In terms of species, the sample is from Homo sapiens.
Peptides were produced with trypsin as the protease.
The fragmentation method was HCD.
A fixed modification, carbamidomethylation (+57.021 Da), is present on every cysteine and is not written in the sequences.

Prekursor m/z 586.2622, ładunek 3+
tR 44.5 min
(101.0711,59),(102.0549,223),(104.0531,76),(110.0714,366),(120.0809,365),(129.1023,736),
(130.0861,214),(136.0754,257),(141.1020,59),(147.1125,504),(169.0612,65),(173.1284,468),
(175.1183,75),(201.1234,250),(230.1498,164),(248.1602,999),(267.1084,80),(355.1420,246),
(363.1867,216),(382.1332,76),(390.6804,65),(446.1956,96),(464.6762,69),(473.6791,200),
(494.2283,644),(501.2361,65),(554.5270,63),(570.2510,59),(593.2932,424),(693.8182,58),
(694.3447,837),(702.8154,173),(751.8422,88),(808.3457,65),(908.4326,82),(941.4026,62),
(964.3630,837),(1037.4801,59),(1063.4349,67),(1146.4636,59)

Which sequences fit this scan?
1. [-17.0265]-QGSPTEHEDVTVMDTK (prob. 99%)

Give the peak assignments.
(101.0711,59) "immonium Q",(102.0549,223) "immonium E",(104.0531,76) "immonium M",(110.0714,366) "immonium H",(120.0809,365) "unassigned",(129.1023,736) "y(1)-H2O",
(130.0861,214) "y(1)-NH3",(136.0754,257) "unassigned",(141.1020,59) "unassigned",(147.1125,504) "y(1)",(169.0612,65) "b(2)",(173.1284,468) "internal-VT-CO",
(175.1183,75) "unassigned",(201.1234,250) "internal-VT",(230.1498,164) "y(2)-H2O",(248.1602,999) "y(2)",(267.1084,80) "internal-EH",(355.1420,246) "unassigned",
(363.1867,216) "y(3)",(382.1332,76) "internal-HED",(390.6804,65) "unassigned",(446.1956,96) "unassigned",(464.6762,69) "unassigned",(473.6791,200) "b(9)-H2O(2+)",
(494.2283,644) "y(4)",(501.2361,65) "unassigned",(554.5270,63) "unassigned",(570.2510,59) "unassigned",(593.2932,424) "y(5)",(693.8182,58) "y(12)-H2O(2+)",
(694.3447,837) "y(6)",(702.8154,173) "y(12)(2+)",(751.8422,88) "unassigned",(808.3457,65) "unassigned",(908.4326,82) "y(8)",(941.4026,62) "unassigned",
(964.3630,837) "b(9)",(1037.4801,59) "y(9)",(1063.4349,67) "b(10)",(1146.4636,59) "b(11)-H2O"

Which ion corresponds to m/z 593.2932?
At m/z 593.2932 the ion is y(5), which denotes the last 5 residues (VMDTK), charge 1+.

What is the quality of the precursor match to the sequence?
theoretical_mz=586.2613; error=+1.5 ppm.